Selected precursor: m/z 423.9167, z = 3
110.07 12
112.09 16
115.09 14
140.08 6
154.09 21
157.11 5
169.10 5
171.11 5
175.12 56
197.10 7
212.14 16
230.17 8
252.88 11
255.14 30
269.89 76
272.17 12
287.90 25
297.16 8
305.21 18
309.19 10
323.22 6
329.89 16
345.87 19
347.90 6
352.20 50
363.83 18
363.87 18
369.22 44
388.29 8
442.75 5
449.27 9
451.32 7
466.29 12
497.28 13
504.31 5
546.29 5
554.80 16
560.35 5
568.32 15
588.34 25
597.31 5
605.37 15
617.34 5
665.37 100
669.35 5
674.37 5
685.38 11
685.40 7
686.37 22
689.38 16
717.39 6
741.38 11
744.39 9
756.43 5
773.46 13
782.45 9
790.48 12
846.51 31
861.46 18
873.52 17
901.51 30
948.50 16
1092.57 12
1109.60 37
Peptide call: [TMTpro]-SGRPAQPPR
Confidence: 0.99
Mods: a TMTpro tag on the N-terminus; Share of listed intensity explained: 48%; Bonds covered: 7 of 8; From protein: Glycosylated lysosomal membrane protein (Glmp, Q9JHJ3); Location: 198-206; Organism: Mus musculus; Residues the ladder does not order: S1-G2
Explained peaks:
immonium R-NH3 112.09
y1-H2O 157.11
internal PA 169.10
y1 175.12
y2-NH3 255.14
y2 272.17
internal PAQ 297.16
tag ion 305.21
y3-NH3 352.20
y3 369.22
b6-NH3++ 442.75
b2 449.27
y4 497.28
y5 568.32
b3-NH3 588.34
b3 605.37
y6 665.37
b4-NH3 685.40
b5-NH3 756.43
b5 773.46
y8-NH3 861.46
a6 873.52
b6 901.51

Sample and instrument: In terms of species, the sample is from Mus musculus. Sample conditions: strain: C57BL/6J; genotype: wild type; mixed in run: ages 6, 15, 24 and 30 months. Digestion: trypsin. Tandem mass spectra were obtained on Orbitrap Fusion Lumos.